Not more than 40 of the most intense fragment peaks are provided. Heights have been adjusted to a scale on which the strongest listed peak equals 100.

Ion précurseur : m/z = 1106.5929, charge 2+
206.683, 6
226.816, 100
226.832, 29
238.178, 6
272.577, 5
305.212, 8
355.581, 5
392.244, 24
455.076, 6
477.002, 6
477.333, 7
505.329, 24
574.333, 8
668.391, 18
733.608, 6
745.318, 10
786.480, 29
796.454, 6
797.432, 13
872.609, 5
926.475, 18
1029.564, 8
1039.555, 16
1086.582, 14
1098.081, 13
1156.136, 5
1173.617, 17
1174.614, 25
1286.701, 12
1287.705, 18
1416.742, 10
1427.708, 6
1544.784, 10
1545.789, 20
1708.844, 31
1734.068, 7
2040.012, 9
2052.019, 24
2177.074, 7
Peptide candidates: {"[TMTpro]-SIYEELSGGADVIQLGTR": "almost certain"}
Formula: C90[13C]7H159N23[15N]2O33
Share of listed intensity explained: 47%
Species: Bdellovibrio bacteriovorus
Measured neutral mass: 2211.171 Da
Residues whose order the peaks leave open: G9-D11, V12-I13, Q14-R18
Peaks accounted for: 305.21 [whole tag], 392.24 [b1], 477.33 [a2], 505.33 [b2], 574.33 [y5], 668.39 [b3], 786.48 [y7], 797.43 [b4], 926.48 [b5], 1029.56 [y10], 1039.56 [b6], 1086.58 [y11], 1098.08 [precursor-17^2], 1173.62 [y12], 1174.61 [y12+i], 1286.70 [y13], 1287.71 [y13+i], 1544.78 [y15]

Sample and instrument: The sample was obtained from Bdellovibrio bacteriovorus HD100. The sample: strain: HD100 and K-12 MG1655; material: cell pellet; genotype: wild type; medium: Ca/HEPES buffer. The proteins were cleaved with trypsin. Which instrument? Orbitrap Fusion Lumos.